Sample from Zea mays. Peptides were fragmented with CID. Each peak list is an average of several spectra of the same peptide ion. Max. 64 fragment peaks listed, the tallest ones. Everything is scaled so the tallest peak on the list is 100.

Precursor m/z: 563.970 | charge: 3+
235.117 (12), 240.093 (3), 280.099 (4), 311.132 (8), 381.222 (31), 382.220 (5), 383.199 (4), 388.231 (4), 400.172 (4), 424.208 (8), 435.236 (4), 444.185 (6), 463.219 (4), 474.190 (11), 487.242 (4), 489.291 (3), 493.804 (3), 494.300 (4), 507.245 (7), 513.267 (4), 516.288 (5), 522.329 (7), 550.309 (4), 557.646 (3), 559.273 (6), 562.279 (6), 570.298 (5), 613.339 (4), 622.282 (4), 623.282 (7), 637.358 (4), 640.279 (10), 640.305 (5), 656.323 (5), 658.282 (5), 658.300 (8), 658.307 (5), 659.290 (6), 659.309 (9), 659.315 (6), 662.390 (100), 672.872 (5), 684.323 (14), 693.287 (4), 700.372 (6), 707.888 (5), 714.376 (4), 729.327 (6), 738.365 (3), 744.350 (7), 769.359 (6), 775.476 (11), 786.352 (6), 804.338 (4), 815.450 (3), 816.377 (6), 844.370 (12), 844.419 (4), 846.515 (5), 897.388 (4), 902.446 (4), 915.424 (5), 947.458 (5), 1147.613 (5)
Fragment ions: y3 381.222; y4 494.300; y6 662.390; y7 775.476; y7++ 388.231; y8 846.515; y10 1147.613; b6 658.307; b7 844.370; b8 915.424; y12-NH3++ 672.872; y13-H2O++ 707.888; b2-H2O 240.093; b3-H2O 311.132; b4-H2O 424.208; b6-H2O 640.305; b8-H2O 897.388; a7 816.377; int PH 235.117; int TDWA 474.190; int PALPH 516.288; y3 isotope 382.220
Shortlist: {"EQALTDWALPALPHK": 0.99}
PTMs: none | Formula: C78H120N20O22 | Share of listed intensity explained: 54%